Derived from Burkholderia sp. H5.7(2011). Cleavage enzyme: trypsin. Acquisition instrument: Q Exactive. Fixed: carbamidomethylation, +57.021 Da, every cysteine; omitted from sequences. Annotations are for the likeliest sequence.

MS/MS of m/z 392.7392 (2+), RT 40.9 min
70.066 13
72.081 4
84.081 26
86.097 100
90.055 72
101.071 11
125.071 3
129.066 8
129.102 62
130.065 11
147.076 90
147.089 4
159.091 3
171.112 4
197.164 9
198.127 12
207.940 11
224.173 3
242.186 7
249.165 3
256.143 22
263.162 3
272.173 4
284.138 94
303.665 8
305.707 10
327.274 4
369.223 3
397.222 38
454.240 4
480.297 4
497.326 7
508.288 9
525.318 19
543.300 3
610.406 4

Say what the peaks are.
y1 +A 90.055 | y2 +G 147.076 | b2 +KL 242.186 | b4 +PW 525.318 | b4^2+ 263.162 | y2-H2O 129.066 | b2-H2O 224.173 | b4-NH3 508.288 | a4 497.326 | int. IG 171.112 | int. PW-CO 256.143 | int. PW 284.138 | int. LPW 397.222 | imm(P) 70.066 | imm(K-NH3) 84.081 | imm(L/I) 86.097 | imm(W) 159.091

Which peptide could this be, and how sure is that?
KLPWIGA [99%]

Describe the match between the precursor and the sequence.
Calculated m/z 392.7394 implies an error of -0.6 ppm.

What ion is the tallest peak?
m/z 86.097 corresponds to imm(L/I), i.e. the immonium ion of leucine or isoleucine.